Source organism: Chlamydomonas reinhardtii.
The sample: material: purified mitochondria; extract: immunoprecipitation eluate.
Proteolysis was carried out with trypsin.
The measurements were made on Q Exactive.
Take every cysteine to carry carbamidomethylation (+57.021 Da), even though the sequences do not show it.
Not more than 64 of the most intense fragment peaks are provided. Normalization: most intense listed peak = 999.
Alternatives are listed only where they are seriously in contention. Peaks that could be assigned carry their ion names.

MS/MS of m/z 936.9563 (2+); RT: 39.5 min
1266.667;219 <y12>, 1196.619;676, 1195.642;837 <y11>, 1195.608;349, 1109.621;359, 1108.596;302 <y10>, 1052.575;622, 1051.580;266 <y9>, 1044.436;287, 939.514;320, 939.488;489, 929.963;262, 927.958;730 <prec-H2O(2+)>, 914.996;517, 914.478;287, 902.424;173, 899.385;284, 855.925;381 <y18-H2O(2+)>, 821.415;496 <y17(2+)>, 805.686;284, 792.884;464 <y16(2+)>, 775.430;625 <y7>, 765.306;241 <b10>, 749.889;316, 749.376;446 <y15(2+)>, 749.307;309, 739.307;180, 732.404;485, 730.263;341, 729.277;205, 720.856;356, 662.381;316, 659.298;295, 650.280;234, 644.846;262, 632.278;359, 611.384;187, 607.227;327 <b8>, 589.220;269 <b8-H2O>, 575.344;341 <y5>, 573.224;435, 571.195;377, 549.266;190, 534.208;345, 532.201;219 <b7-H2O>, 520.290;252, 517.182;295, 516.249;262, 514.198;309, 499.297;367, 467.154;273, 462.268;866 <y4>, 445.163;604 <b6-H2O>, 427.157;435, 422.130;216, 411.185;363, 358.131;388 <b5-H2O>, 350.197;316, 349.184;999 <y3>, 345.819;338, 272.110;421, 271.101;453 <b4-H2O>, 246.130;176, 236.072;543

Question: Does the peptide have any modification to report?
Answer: No, none to report.

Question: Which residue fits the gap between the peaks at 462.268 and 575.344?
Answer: Gap: 113.076 | Match: leucine or isoleucine (L/I) | Residue mass: 113.084

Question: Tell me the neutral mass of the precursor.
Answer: Multiplying (m/z − 1.00728) by 2 gives a neutral mass of 1871.898 Da.

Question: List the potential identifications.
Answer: {"SGSGSSSGASGIYAELLSSR": "99%"}